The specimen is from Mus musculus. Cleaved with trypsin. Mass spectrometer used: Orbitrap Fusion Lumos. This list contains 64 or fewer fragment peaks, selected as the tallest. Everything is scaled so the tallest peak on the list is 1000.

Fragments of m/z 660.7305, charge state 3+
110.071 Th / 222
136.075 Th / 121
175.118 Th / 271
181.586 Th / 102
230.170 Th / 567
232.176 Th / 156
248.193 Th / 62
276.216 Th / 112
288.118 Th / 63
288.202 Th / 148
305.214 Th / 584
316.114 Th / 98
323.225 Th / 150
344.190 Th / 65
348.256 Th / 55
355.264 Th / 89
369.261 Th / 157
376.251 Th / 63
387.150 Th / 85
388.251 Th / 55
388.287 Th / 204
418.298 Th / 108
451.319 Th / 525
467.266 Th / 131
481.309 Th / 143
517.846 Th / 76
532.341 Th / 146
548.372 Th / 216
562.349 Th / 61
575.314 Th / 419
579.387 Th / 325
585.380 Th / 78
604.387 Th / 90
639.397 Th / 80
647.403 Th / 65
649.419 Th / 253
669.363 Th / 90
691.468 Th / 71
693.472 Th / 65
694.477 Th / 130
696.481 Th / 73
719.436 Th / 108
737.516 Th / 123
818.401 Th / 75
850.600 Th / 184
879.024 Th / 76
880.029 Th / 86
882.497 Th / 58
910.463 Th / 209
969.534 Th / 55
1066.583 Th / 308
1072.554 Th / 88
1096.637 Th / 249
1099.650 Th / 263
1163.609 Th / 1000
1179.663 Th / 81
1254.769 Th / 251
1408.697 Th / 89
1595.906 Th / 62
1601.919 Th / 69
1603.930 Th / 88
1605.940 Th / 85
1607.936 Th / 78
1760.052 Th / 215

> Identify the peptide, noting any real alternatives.
[TMTpro]-K[TMTpro]LPSYGM[Oxidation]QK[TMTpro]
Match probability: 99%

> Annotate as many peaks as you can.
136.075 imm(Y), 305.214 whole tag, 369.261 b1^2+, 451.319 y1, 517.846 b4^2+, 562.349 y2-NH3, 639.397 precursor-CH4SO^3+, 719.436 y4-CH4SO, 737.516 b1, 850.600 b2, 882.497 y5-CH4SO, 969.534 y6-CH4SO, 1066.583 y7-CH4SO, 1179.663 y8-CH4SO, 1254.769 b6

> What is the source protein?
ATP-dependent DNA/RNA helicase DHX36 (Dhx36, Q8VHK9), residues 199 to 207.

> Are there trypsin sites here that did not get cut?
It contains 1, located after K1.